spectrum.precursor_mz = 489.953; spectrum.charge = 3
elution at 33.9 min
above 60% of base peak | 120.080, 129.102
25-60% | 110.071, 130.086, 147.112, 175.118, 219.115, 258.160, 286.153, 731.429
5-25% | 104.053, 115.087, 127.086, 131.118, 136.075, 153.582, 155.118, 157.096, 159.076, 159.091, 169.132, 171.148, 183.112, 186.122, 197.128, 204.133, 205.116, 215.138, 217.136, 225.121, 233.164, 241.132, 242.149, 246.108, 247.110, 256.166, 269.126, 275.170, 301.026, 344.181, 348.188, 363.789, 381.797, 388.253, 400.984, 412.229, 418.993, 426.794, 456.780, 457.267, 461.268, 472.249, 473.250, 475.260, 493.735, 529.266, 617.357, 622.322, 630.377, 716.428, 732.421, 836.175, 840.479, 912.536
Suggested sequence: LQEGKPVVGVLGGSK [90%]
PTMs: none
Chemical formula: C65H114N18O20
Explained intensity: 24%
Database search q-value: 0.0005
From protein: N5-carboxyaminoimidazole ribonucleotide mutase (purE, A0A0K2GI72)
Order not fixed by the main ion series: L1-Q2, E3-K5, P6-V7, G9-V10, G12-S14
Matched peaks: y1-H2O 129.10 | y1 147.11 | y1-NH3 130.09 | y10 912.54 | y5 461.27 | y8 716.43 | y7 617.36 | y4 348.19 | b2 242.15 | y10²⁺ 456.78 | b2-NH3 225.12

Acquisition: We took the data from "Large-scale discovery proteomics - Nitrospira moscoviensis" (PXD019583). The sample under study is from Nitrospira moscoviensis. The protein sample was treated with trypsin for digestion. Spectrometer: Q Exactive.